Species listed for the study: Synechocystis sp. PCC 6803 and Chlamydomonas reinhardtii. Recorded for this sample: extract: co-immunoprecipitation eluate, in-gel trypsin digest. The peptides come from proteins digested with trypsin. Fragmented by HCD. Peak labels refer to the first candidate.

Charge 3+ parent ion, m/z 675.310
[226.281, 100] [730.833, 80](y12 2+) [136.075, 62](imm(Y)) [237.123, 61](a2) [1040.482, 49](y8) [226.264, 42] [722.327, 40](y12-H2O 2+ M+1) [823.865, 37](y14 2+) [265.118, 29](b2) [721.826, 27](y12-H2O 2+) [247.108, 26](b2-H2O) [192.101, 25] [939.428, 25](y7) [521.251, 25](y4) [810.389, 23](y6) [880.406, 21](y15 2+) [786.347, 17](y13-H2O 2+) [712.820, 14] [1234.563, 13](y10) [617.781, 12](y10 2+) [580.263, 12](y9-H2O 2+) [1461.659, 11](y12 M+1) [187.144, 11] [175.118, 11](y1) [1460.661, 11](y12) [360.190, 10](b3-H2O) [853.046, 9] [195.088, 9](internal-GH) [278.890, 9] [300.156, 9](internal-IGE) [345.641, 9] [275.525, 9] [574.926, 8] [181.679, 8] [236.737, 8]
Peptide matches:
  YTIGEPEGHTEW(kyn)VSC(cam)VR, 90%
Formula: C87H130N24O30S
Theoretical neutral mass: 2022.9105 Da
Matched intensity: 71%
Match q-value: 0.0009